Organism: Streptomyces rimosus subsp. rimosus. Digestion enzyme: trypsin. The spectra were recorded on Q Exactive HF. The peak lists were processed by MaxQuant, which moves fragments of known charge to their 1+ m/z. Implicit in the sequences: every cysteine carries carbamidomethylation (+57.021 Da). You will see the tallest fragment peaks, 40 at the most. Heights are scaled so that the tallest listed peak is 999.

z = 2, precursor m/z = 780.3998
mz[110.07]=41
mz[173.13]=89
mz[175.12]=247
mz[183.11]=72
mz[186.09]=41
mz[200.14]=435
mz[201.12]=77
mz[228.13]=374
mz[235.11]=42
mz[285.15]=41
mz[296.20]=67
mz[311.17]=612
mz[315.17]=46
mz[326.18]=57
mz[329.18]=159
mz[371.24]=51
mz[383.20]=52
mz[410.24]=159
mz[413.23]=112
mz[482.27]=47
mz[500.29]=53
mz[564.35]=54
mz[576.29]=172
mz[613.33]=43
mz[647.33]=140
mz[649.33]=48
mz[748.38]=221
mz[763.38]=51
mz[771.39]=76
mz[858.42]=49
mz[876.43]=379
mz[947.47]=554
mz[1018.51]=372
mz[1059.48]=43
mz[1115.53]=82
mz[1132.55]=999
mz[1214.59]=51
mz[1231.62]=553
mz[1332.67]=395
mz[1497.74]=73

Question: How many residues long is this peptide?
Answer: Number of residues: 14.

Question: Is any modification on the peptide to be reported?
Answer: The answer is no.

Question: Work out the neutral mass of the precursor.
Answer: 1558.785 Da, i.e. (m/z − 1.00728) × 2.

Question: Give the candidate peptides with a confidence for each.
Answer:
* NLTVNAAQTAYTHR	99%

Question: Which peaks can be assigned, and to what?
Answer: y10 1132.55 | b3-18 311.17 | y8 947.47 | y11 1231.62 | a2 200.14 | y12 1332.67 | y7 876.43 | b2 228.13 | y9 1018.51 | y1 175.12 | y6 748.38 | y4 576.29 | b3 329.18 | b4-18 410.24 | y5 647.33 | y3 413.23 | TV-28 internal 173.13 | y10-17 1115.53 | TV internal 201.12 | TV-18 internal 183.11 | y11-17 1214.59 | y7-18 858.42 | TVN internal 315.17 | b6 613.33 | AY internal 235.11 | Imm-H 110.07 | VNA internal 285.15 | NA internal 186.09

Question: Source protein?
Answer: Long-chain-fatty-acid--CoA ligase (lcfB1, A0ABY3YSN3), residues 215 to 228.